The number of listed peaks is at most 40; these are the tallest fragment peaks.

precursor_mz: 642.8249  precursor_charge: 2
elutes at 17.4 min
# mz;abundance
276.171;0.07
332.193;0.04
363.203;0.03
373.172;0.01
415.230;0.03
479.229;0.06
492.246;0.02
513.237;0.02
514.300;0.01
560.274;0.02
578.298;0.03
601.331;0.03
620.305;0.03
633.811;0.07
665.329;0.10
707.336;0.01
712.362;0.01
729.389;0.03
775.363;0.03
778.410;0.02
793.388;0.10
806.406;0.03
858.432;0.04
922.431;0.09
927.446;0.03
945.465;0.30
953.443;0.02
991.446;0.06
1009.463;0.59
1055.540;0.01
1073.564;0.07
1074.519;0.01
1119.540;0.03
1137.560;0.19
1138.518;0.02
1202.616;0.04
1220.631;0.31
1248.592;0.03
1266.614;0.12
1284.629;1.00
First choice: FKSEQSVM(+15.99)GQK, probability 90%
Molecular formula: C54H89N15O19S
Calculated mass: 1283.6180 Da
Mass error: +13.4 ppm
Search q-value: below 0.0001
Precursor neutral mass: 1283.635 Da
Order taken from the database: G9-Q10
Assignments: y3 (332.193); y4 (479.229); y5 (578.298); y6 (665.329); y7 (793.388); y8 (922.431); y9 (1009.463); y10 (1137.560); b2 (276.171); b3 (363.203); b4 (492.246); b5 (620.305); b6 (707.336); b7 (806.406); b8 (953.443); b10 (1138.518); y4-CH4SO (415.230); y5-CH4SO (514.300); y6-CH4SO (601.331); y7-CH4SO (729.389); y8-CH4SO (858.432); y9-CH4SO (945.465); y9-H2O (991.446); y10-CH4SO (1073.564); y10-H2O (1119.540); y10-H2O++ (560.274); b10-CH4SO (1074.519); a7 (778.410); parent-H2O++ (633.811); parent (1284.629)

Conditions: Sampled organism(s): Chryseobacterium nematophagum. Experimental condition: material: culture supernatant (secreted proteins); genotype: wild type; time: overnight culture; extract: TCA precipitation. The peptides result from digestion with trypsin. Acquisition instrument: timsTOF HT.